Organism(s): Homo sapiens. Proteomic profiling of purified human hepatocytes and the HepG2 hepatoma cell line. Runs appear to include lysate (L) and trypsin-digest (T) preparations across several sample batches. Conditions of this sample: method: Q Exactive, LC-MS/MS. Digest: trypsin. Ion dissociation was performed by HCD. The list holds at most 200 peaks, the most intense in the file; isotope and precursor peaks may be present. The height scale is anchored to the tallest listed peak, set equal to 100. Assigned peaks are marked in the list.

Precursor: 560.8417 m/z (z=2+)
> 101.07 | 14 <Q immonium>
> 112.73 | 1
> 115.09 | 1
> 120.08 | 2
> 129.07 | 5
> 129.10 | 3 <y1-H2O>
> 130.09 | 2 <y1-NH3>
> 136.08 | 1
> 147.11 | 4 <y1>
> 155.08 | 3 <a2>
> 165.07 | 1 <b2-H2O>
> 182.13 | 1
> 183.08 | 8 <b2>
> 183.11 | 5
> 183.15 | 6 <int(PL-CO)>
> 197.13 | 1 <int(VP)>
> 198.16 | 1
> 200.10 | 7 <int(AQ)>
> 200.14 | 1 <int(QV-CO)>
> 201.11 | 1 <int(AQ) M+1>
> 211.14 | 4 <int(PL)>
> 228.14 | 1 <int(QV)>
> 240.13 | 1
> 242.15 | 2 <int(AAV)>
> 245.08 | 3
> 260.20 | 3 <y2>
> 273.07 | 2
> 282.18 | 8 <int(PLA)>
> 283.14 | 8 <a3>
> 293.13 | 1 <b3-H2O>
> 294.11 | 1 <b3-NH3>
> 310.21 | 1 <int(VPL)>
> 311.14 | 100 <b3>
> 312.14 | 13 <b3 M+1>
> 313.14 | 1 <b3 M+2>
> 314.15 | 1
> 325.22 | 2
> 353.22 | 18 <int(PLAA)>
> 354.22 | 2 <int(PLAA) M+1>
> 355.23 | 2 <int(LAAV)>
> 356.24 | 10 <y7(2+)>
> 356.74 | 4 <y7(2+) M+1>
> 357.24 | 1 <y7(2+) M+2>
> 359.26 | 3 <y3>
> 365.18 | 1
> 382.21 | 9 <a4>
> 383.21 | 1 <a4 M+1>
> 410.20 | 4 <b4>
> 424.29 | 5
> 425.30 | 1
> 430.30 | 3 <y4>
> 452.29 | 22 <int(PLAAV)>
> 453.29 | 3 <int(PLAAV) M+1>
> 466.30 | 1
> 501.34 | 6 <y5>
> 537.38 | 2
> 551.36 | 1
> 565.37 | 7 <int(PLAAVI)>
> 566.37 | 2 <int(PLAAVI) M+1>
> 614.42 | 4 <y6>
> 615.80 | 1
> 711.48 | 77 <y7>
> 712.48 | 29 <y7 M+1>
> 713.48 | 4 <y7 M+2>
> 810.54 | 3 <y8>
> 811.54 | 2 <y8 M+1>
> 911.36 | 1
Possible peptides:
#1 (pyro)-QAQVPLAAVIK | 0.99
Chemical formula: C52H89N13O14
Calculated monoisotopic mass: 1119.6652 Da
Backbone bonds with an ion: 9 of 10
Precursor neutral mass: 1119.669 Da